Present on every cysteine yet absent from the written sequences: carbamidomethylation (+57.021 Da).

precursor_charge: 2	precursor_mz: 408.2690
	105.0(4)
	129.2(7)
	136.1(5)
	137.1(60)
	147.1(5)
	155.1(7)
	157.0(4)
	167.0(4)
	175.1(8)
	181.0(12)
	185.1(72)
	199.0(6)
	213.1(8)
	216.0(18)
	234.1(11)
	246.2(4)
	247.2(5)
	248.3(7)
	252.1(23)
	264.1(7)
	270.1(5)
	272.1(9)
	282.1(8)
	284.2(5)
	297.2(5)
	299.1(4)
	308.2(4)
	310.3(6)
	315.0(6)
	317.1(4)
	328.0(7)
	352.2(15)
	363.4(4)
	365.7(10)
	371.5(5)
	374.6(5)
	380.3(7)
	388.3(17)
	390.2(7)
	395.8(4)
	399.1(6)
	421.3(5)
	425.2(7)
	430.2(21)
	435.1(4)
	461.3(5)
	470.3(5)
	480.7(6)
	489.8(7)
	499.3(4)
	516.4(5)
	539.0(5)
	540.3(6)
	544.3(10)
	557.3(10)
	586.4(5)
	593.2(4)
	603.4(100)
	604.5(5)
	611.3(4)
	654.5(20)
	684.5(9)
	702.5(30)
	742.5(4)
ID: LVSQK[+8.0142]PK[+8.0142]
ID confidence: very strong
PTMs: a heavy SILAC label on K5 and a heavy SILAC label on K7 | Chemical formula: C24[13C]12H66N6[15N]4O10 | Theoretical neutral mass: 814.5247 Da | Mass error: -1.6 ppm | Backbone bonds with an ion: 6 of 6 | Species: Homo sapiens | Precursor neutral mass: 814.523 Da | Order taken from the database: none
Explained peaks: 155.1 -> y1 +K[+8.0142], 252.1 -> y2 +P, 388.3 -> y3 +K[+8.0142], 516.4 -> y4 +Q, 603.4 -> y5 +S, 702.5 -> y6 +V, 213.1 -> b2 +LV, 137.1 -> y1-18, 234.1 -> y2-18, 586.4 -> y5-17, 684.5 -> y6-18, 282.1 -> b3-18, 185.1 -> a2, 272.1 -> a3, 604.5 -> y5 isotope

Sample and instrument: This one is from Homo sapiens. Conditions of this sample: strain: HEK293 Flp-In T-REx; material: whole cell lysate; medium: SILAC DMEM high glucose with 10% dialyzed FBS; time: 72 h after siRNA transfection; silac mix: TRABD siRNA versus non-targeting siRNA. Digestion was done with trypsin. Peptides were fragmented with HCD and the spectra were recorded on Orbitrap Ascend. Fragment m/z values are accurate only to about 0.5.